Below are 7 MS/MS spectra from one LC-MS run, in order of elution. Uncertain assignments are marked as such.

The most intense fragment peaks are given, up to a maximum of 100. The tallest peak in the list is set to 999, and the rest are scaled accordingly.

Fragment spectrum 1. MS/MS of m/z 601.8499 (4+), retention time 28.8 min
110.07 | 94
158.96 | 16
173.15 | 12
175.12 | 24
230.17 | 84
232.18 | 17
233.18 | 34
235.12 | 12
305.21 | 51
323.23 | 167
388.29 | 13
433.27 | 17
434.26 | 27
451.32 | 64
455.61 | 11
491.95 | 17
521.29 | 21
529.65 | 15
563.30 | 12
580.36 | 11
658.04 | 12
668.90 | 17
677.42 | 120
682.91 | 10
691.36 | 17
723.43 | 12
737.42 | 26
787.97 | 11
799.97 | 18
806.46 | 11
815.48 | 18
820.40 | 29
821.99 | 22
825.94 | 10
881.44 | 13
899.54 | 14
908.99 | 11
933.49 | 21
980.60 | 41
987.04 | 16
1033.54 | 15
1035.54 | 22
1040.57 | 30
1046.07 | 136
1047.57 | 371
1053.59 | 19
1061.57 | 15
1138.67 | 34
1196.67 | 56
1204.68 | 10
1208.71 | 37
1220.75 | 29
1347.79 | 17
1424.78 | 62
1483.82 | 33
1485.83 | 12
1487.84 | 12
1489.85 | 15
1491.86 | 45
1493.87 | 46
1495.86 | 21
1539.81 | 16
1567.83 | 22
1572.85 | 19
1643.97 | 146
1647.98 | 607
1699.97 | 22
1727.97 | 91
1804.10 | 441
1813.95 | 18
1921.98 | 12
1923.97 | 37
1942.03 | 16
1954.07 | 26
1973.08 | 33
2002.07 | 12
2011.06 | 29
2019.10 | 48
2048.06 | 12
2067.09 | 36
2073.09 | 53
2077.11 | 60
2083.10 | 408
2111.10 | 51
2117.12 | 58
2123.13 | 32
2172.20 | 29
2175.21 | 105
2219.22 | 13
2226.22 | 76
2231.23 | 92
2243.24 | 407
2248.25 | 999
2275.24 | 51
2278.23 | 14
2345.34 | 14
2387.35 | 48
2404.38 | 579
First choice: [TMTpro]-QK[TMTpro]N[Deamidated]LDRPHEPEK[TMTpro]
How sure: 90%
Monoisotopic mass: 2403.3692 Da
Interpreted peaks:
imm H	110.07
intact tag	305.21
b1+	433.27
y1+	451.32
b6+++	455.61
y2+	580.36
y11+++	658.04
y3+	677.42
b6++	682.91
b8++	799.97
y4+	806.46
b3+	980.60
y6+	1040.57
y7+	1196.67
b5+	1208.71
b6-NH3+	1347.79
y9+	1424.78
y10+	1539.81
a9+	1699.97
b9+	1727.97
b11+	1954.07
precursor+	2404.38

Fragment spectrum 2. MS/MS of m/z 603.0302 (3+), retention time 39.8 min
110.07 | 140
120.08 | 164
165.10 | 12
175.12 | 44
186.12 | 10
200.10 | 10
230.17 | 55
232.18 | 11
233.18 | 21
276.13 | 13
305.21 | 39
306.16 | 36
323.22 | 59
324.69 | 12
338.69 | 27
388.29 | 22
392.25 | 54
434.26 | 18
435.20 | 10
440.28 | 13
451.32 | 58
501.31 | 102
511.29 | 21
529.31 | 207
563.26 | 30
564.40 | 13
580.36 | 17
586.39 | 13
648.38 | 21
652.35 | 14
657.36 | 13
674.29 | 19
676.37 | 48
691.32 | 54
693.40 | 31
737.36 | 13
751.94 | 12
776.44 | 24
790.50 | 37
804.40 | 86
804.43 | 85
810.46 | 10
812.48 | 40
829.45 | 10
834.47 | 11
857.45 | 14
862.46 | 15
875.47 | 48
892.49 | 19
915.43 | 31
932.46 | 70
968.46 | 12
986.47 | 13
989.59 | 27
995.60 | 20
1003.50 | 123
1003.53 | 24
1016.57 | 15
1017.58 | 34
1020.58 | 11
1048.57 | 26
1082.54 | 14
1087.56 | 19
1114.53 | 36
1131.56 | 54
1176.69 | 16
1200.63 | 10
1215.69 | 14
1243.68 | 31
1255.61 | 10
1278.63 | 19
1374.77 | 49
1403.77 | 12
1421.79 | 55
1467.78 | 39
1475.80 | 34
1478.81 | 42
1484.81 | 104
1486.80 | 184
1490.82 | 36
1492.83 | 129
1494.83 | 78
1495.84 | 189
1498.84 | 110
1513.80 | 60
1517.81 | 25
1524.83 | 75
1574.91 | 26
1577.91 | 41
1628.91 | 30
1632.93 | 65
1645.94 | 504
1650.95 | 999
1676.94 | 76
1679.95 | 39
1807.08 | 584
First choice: [TMTpro]-EK[TMTpro]EPELK[TMTpro] with a sodium ion in place of a proton (+21.982 Da) (unlocalised)
How sure: 30%
Interpreted peaks:
intact tag	305.21
b1+	434.26
y1+	451.32
y2+	564.40
y4+	790.50
a3+	989.59
b3+	1017.58
a5+	1215.69
b5+	1243.68
precursor+	1807.08

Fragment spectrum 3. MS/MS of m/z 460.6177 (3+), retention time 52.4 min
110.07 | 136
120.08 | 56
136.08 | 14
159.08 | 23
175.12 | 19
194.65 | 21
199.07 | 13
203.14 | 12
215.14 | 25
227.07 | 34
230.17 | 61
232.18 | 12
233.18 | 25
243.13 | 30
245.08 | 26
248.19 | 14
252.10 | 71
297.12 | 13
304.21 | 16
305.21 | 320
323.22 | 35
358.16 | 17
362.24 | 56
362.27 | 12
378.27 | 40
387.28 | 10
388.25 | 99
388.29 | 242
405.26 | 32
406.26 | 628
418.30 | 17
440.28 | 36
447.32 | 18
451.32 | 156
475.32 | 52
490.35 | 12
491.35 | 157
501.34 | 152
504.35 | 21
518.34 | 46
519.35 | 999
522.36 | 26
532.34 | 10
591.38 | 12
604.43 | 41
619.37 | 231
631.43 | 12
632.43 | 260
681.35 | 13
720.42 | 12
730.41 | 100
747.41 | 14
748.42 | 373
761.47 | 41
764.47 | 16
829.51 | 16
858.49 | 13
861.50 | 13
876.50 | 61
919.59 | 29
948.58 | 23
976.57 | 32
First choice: [TMTpro]-TIIED[Dehydrated]AK[TMTpro]
How sure: 85%
Monoisotopic mass: 1378.8317 Da
Interpreted peaks:
int ED[Dehydrated]-CO	199.07
int IE-CO	215.14
int ED[Dehydrated]	227.07
int IE	243.13
intact tag	305.21
a1+	378.27
b1+	406.26
y1+	451.32
a2+	491.35
b2-H2O+	501.34
y2-H2O+	504.35
b2+	519.35
y2+	522.36
a3+	604.43
y3+	619.37
b3+	632.43
y4-H2O+	730.41
y4+	748.42
b4+	761.47
b5+	858.49
y5+	861.50

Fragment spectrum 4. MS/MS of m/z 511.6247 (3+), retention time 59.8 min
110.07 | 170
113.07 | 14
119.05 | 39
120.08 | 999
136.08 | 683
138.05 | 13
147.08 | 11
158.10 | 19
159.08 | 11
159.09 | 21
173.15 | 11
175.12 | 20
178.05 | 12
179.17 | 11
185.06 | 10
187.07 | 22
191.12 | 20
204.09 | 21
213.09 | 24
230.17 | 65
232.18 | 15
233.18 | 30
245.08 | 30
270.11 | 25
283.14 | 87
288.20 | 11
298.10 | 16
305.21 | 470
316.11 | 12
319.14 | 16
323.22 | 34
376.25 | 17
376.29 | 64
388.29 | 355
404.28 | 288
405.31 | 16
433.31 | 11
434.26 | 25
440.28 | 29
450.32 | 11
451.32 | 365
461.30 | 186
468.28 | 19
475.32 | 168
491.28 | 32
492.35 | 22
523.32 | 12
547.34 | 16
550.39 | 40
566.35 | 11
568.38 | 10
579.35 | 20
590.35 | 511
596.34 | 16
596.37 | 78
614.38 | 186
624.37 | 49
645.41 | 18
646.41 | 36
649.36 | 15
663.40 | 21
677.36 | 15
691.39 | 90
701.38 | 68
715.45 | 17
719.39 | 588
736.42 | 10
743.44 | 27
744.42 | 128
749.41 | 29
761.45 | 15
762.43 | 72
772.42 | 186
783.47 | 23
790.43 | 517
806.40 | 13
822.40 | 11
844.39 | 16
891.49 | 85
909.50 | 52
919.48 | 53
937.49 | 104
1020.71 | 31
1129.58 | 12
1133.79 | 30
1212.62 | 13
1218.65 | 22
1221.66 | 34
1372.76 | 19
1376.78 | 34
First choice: unassigned

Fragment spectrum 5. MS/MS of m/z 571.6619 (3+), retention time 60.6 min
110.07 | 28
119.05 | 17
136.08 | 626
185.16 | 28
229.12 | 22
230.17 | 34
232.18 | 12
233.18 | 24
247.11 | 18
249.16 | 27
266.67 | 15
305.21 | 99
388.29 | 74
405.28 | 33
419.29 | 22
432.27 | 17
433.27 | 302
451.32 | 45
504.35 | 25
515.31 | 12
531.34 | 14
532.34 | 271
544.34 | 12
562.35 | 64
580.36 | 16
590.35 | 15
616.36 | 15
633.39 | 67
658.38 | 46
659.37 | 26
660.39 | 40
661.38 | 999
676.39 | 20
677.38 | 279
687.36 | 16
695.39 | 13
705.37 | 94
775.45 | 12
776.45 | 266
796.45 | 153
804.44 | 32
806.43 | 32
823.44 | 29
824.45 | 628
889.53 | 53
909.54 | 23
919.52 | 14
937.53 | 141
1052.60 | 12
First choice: [TMTpro]-QVEYLVN[Ammonia-loss]EK[TMTpro]
How sure: 75%
Interpreted peaks:
imm Y	136.08
int VE	229.12
intact tag	305.21
a1+	405.28
b1+	433.27
y1+	451.32
a2+	504.35
b2-NH3+	515.31
b2+	532.34
y2-H2O+	562.35
y2+	580.36
a3+	633.39
y3-H2O+	659.37
b3+	661.38
y3+	677.38
y4+	776.45
a4+	796.45
b4-H2O+	806.43
b4+	824.45
y5+	889.53
a5+	909.54
b5-H2O+	919.52
b5+	937.53
y6+	1052.60

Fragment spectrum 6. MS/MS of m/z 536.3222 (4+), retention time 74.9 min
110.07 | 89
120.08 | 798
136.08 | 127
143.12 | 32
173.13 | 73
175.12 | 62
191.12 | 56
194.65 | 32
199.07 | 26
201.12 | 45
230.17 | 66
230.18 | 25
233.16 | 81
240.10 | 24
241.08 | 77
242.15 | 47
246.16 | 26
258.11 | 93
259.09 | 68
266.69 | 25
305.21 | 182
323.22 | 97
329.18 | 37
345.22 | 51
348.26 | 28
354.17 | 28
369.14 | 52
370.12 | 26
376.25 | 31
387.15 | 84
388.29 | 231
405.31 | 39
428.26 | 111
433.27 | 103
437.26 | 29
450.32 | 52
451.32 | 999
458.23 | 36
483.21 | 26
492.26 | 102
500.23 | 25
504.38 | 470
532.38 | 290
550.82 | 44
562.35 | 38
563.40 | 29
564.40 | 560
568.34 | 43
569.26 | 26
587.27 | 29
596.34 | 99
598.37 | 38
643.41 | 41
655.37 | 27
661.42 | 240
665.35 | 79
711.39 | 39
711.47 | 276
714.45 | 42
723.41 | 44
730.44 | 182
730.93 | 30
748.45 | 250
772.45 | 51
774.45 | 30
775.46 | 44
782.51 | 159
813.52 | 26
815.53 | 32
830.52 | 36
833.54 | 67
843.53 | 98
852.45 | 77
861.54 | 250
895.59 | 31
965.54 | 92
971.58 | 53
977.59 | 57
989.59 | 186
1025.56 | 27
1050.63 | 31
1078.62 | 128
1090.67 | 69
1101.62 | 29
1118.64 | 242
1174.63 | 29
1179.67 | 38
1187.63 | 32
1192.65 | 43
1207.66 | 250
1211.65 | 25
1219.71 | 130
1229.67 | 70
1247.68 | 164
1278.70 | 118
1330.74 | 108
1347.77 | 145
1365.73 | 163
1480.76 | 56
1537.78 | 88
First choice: K[TMTpro]VESLQEEIAFLK[TMTpro]
How sure: 90%
Runners-up: [TMTpro]-KVESLQEEIAFLK[TMTpro] (5%)
Localization is not certain.
Monoisotopic mass: 2141.2593 Da
Interpreted peaks under the best match:
imm F	120.08
int SL-CO	173.13
int SL	201.12
int QE-H2O	240.10
int EE-H2O	241.08
int LQ	242.15
int QE	258.11
int EE	259.09
b2++	266.69
intact tag	305.21
int SLQ	329.18
int QEE-H2O	369.14
int QEE	387.15
a1+	405.31
y1+	451.32
int ESLQ	458.23
int LQEE	500.23
a2+	504.38
b2+	532.38
b7-H2O++	550.82
y2+	564.40
y7-H2O++	568.34
b3-H2O+	643.41
b3+	661.42
y3+	711.47
b4-H2O+	730.44
b4+	748.45
y4+	782.51
a5+	833.54
b5-H2O+	843.53
b5+	861.54
y5+	895.59
b6-H2O+	971.58
b6+	989.59
b7-NH3+	1101.62
b7+	1118.64
b8-H2O+	1229.67
b8+	1247.68

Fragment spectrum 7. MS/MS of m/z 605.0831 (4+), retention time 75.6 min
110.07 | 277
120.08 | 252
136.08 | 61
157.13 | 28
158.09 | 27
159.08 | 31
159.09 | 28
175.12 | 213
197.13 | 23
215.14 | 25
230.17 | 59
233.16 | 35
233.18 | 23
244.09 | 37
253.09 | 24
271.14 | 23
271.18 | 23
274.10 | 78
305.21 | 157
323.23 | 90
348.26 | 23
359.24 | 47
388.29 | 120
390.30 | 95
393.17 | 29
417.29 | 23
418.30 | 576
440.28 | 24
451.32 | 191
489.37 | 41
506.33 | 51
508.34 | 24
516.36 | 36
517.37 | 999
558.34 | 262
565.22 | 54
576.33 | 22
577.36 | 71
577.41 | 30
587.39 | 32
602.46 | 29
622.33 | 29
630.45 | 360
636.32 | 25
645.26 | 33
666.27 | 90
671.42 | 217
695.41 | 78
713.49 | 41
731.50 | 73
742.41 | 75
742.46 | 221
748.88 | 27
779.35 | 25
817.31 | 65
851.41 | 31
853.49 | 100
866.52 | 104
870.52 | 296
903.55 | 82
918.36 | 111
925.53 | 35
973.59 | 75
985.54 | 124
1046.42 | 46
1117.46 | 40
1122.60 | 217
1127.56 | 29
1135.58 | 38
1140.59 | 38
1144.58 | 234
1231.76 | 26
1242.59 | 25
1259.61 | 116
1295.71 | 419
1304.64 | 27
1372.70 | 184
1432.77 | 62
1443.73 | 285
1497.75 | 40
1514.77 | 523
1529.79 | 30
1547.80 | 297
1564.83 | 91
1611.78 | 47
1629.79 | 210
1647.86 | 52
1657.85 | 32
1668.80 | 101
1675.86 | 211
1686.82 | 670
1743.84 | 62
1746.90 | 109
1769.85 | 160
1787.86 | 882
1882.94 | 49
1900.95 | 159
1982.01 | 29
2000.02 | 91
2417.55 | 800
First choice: [TMTpro]-IVITGDAALDHDQALAQAIR with a sodium ion in place of a proton (+21.982 Da); the site is not settled
How sure: 90%
Interpreted peaks:
imm H	110.07
y1-NH3+	158.09
int TG	159.08
y1+	175.12
int IT-H2O	197.13
int IT	215.14
int DQ	244.09
int HD	253.09
int AQA	271.14
y2-NH3+	271.18
int TGD	274.10
intact tag	305.21
y3+	359.24
a1+	390.30
int AALD[Cation:Na]	393.17
b1+	418.30
a2+	489.37
b2+	517.37
y5+	558.34
a3+	602.46
b3+	630.45
y6+	671.42
b4-H2O+	713.49
b4+	731.50
y7+	742.46
y14-H2O++	748.88
y8-NH3+	853.49
y8+	870.52
b6+	903.55
y9+	985.54
y10+	1122.60
y11-NH3+	1242.59
y11+	1259.61
b10+	1295.71
y12+	1372.70
b11+	1432.77
y13+	1443.73
y14-NH3+	1497.75
y14+	1514.77
b12-H2O+	1529.79
b12+	1547.80
y15-H2O+	1611.78
y15+	1629.79
a13+	1647.86
b13-H2O+	1657.85
y16-H2O+	1668.80
b13+	1675.86
y16+	1686.82
b14+	1746.90
y17-H2O+	1769.85
y17+	1787.86
y18-H2O+	1882.94
y18+	1900.95
y19-H2O+	1982.01
y19+	2000.02

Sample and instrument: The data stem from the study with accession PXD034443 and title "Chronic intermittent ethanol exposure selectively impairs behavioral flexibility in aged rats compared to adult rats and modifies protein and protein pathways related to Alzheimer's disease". The sample comes from Rattus norvegicus. The sample: material: hippocampus; time: young adult (8 weeks old at start); tmt mix: ethanol gavage and water gavage rats; fraction: 24. Proteolytic enzyme: trypsin. Instrument | Q Exactive HF.